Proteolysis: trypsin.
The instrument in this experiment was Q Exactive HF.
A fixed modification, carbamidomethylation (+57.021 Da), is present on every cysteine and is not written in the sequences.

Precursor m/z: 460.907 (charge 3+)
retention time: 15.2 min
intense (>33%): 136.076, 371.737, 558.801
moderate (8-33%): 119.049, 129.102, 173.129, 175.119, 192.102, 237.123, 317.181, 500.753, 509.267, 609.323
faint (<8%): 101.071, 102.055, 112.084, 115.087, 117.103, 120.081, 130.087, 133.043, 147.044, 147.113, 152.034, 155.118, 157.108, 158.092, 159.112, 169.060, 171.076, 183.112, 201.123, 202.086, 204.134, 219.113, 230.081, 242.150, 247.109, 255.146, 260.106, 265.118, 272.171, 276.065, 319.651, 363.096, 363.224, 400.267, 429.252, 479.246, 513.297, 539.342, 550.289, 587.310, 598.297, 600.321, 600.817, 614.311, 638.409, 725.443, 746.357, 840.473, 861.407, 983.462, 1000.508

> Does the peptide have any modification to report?
Negative.

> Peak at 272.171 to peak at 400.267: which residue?
Spacing 128.096 -> lysine (K), residue mass 128.095.

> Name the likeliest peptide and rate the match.
1. YTVCDSVRKPR: 0.99

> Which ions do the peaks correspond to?
- 133.043: C(cam) immonium
- 136.076: Y immonium
- 157.108: y1-H2O
- 158.092: y1-NH3
- 173.129: int. TV-CO
- 175.119: y1
- 183.112: int. TV-H2O
- 201.123: int. TV
- 237.123: a2
- 247.109: b2-H2O
- 255.146: y2-NH3
- 260.106: int. VC
- 265.118: b2
- 272.171: y2
- 276.065: int. CD
- 363.096: int. CDS
- 363.224: y6-NH3 2+
- 371.737: y6 2+
- 400.267: y3
- 429.252: y7 2+
- 500.753: y8-NH3 2+
- 509.267: y8 2+
- 539.342: y4-NH3
- 550.289: y9-NH3 2+
- 558.801: y9 2+
- 600.321: y10-H2O 2+
- 600.817: y10-NH3 2+
- 609.323: y10 2+
- 638.409: y5-NH3
- 725.443: y6-NH3
- 840.473: y7-NH3
- 1000.508: y8-NH3

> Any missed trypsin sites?
1; cleavage was missed after R8.

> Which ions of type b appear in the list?
b2.

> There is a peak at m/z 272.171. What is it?
That's y2 at m/z 272.171, in other words the last 2 residues (PR), charge 1+.

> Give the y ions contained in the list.
y1, y2, y3, y6, y7, y8, y9 and y10.